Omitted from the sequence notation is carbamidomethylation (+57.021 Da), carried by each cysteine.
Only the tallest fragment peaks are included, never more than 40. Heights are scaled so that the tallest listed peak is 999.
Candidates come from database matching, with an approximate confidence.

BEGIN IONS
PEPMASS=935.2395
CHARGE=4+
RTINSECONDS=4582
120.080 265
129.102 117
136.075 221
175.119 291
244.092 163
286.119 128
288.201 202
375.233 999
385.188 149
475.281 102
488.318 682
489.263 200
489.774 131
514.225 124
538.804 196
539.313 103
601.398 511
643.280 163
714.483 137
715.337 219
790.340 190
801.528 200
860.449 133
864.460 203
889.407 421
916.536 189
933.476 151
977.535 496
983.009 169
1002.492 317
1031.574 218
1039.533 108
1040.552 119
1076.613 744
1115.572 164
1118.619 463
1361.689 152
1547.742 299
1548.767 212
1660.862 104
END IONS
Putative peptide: IKHVEEAGIVPGMVEEFVIIGENESDDSLLLSLR [almost certain]
Mods: none
Elemental formula: C165H269N41O55S
Calculated monoisotopic mass: 3736.9233 Da
Precursor mass error: +1.5 ppm
Share of listed intensity explained: 71%
Backbone bonds with an ion: 18 of 33
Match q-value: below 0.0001
Measured neutral mass: 3736.929 Da
Stretches of unproven order: I1-G8, P11-F17, G21-E22, N23-E24
Peak labels: 175.119 = y1; 288.201 = y2; 375.233 = y3; 488.318 = y4; 601.398 = y5; 714.483 = y6; 801.528 = y7; 916.536 = y8; 1031.574 = y9; 1118.619 = y10; 1361.689 = y12; 1547.742 = y14; 1660.862 = y15; 864.460 = b8; 977.535 = b9; 1076.613 = b10; 538.804 = b10^2+; 933.476 = b17^2+; 983.009 = b18^2+; 1039.533 = b19^2+; 244.092 = internal EN; 286.119 = internal PGM; 385.188 = internal VPGM; 120.080 = imm(F)

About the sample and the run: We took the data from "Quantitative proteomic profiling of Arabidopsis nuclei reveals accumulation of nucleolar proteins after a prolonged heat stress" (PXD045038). The biological source of the sample is Arabidopsis thaliana. Proteins were proteolysed with trypsin. Source instrument: Q Exactive Plus.